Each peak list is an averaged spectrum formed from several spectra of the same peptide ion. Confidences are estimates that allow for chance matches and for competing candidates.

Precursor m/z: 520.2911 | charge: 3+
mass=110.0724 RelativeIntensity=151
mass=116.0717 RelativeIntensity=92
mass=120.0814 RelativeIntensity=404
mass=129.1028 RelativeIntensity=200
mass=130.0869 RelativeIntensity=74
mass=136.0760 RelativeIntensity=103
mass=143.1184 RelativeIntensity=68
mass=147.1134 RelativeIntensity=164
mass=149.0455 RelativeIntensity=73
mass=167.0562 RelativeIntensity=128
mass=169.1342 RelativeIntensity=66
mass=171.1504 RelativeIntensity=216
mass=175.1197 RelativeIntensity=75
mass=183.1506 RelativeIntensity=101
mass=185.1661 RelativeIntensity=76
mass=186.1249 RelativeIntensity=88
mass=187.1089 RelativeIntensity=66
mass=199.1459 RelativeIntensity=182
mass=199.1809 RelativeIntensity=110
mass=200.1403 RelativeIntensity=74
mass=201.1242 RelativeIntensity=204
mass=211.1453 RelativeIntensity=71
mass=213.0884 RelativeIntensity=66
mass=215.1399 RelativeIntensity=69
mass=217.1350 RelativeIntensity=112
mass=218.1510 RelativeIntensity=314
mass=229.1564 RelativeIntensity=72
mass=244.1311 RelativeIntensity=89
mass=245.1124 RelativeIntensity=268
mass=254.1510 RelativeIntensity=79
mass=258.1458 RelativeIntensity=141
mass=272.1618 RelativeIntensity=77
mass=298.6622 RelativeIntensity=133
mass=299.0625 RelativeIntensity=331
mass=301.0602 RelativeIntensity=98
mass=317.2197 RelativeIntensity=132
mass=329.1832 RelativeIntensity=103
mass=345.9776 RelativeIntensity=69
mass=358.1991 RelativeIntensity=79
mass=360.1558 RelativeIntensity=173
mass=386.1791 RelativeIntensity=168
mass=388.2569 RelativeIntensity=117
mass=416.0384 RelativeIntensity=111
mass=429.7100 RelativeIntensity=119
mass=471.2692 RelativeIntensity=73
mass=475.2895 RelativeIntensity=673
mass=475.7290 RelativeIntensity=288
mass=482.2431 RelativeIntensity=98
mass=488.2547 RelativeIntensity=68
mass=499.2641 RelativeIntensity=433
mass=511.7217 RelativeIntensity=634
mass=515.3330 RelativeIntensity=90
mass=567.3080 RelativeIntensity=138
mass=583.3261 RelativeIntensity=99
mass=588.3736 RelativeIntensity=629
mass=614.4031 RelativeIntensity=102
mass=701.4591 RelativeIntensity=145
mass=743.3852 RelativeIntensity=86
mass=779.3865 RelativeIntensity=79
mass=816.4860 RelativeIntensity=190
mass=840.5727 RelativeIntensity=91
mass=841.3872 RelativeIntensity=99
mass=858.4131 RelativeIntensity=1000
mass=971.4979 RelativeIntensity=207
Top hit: NDRLPFDIISAVAK (99%)
Intensity explained: 58%
Bonds covered: 11 of 13
Annotated peaks:
147.1134 y1
218.1510 y2
317.2197 y3
388.2569 y4
475.2895 y5
588.3736 y6
701.4591 y7
816.4860 y8
386.1791 b3
499.2641 b4
298.6622 b5++
743.3852 b6
858.4131 b7
429.7100 b7++
971.4979 b8
129.1028 y1-H2O
130.0869 y1-NH3
200.1403 y2-H2O
201.1242 y2-NH3
841.3872 b7-NH3
471.2692 a4
183.1506 internal-LP-CO
211.1453 internal-LP
254.1510 internal-ISA-H2O
258.1458 internal-SAV
272.1618 internal-ISA
329.1832 internal-SAVA
360.1558 internal-PFD
120.0814 Imm-F

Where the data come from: The sample was taken from Escherichia coli. Precursor fragmentation: HCD.